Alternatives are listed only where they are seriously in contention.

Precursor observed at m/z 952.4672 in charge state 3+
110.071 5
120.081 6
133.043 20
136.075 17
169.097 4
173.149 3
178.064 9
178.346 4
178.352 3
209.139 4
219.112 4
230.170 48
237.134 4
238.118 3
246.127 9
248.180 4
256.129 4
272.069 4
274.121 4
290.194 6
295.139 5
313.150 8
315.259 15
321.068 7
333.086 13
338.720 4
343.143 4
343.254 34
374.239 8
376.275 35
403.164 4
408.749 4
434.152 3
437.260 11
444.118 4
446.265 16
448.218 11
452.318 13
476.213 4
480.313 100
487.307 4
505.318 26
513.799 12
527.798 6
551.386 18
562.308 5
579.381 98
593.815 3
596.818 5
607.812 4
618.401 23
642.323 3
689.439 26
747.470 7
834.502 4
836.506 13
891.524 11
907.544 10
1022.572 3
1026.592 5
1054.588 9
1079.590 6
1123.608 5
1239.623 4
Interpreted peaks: 376.275 y1 | 505.318 y2 | 618.401 y3 | 689.439 y4 | 836.506 y5 | 907.544 y6 | 1022.572 y7 | 1079.590 y8 | 1239.623 y9 | 343.254 b1 | 480.313 b2 | 579.381 b3 | 290.194 b3^2+ | 338.720 b4^2+ | 747.470 b5 | 374.239 b5^2+ | 834.502 b6 | 891.524 b7 | 446.265 b7^2+ | 1054.588 b8 | 527.798 b8^2+ | 607.812 b9^2+ | 487.307 y2-H2O | 408.749 b6-H2O^2+ | 437.260 b7-H2O^2+ | 315.259 a1 | 452.318 a2 | 551.386 a3 | 1026.592 a8 | 169.097 int(PA) | 209.139 int(HV-CO) | 219.112 int(AF) | 237.134 int(HV) | 238.118 int(PAS-H2O) | 246.127 int(C(cam)L-CO) | 256.129 int(PAS) | 274.121 int(C(cam)L) | 313.150 int(PASG) | 321.068 int(C(cam)C(cam)) | 333.086 int(C(cam)GD) | 403.164 int(C(cam)LE) | 434.152 int(C(cam)C(cam)L) | 476.213 int(PASGY) | 110.071 imm H | 120.081 imm F | 133.043 imm C(cam) | 136.075 imm Y | 230.170 tag ion
Candidate peptides:
  (tmt)-IHVPASGYC(cam)C(cam)LEC(cam)GDAFALEK(tmt), 99%
Modified residues: a TMT 6/10/11-plex tag on the N-terminus, carbamidomethylation on C9, carbamidomethylation on C10, carbamidomethylation on C13 and a TMT 6/10/11-plex tag on K21; Share of listed intensity explained: 89%

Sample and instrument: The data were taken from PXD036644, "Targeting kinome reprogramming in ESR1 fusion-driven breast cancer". Organisms in this study: Homo sapiens and Mus musculus. Conditions of this sample: material: patient-derived xenograft tumor; clinical group: ER-positive breast cancer; fraction: 04. Protease used: trypsin. Peptides were fragmented with HCD and the spectra were recorded on LTQ Orbitrap.